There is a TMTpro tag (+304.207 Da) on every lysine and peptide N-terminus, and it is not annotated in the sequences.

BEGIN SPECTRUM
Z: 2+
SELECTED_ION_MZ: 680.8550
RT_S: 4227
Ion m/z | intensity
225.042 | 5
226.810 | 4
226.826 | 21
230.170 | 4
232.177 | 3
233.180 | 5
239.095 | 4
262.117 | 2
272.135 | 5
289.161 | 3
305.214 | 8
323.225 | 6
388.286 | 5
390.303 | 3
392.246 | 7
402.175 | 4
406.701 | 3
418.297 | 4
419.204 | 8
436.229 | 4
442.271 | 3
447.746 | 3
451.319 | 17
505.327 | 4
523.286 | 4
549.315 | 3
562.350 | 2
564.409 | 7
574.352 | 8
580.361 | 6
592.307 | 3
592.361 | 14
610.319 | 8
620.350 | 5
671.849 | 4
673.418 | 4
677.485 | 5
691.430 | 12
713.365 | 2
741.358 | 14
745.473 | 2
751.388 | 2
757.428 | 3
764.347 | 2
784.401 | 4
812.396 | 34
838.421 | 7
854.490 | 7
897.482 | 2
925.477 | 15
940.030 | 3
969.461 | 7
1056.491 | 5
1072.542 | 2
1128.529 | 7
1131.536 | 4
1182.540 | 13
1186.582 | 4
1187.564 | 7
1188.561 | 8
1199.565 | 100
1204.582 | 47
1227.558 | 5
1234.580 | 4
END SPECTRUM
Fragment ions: {"y(2)-NH3": 272.135, "y(2)": 289.161, "cleaved tag": 305.214, "b(1)": 392.246, "y(3)-NH3": 419.204, "y(3)": 436.229, "b(2)": 523.286, "y(4)": 549.315, "b(3)-H2O": 592.307, "b(3)": 610.319, "y(5)": 620.350, "precursor-H2O(2+)": 671.849, "a(4)": 713.365, "b(4)": 741.358, "y(6)": 751.388, "a(5)": 784.401, "b(5)": 812.396, "y(7)": 838.421, "a(6)": 897.482, "b(6)": 925.477, "y(8)": 969.461, "b(7)": 1072.542, "b(8)": 1186.582}
Top hit: SMSMAIFNR
Conf.: 0.99
PTMs: only the fixed ones
Molecular formula: C52[13C]7H98N14[15N]2O16S2
Share of listed intensity explained: 29%
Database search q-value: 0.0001
Protein match: TIGR03545 family protein (Bd2946, Q6MJ40)
Location: 310-318
Taxon: Bdellovibrio bacteriovorus
Measured neutral mass: 1359.695 Da

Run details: Species of origin: Bdellovibrio bacteriovorus HD100. Enzyme: trypsin. The instrument in this experiment was Orbitrap Fusion Lumos.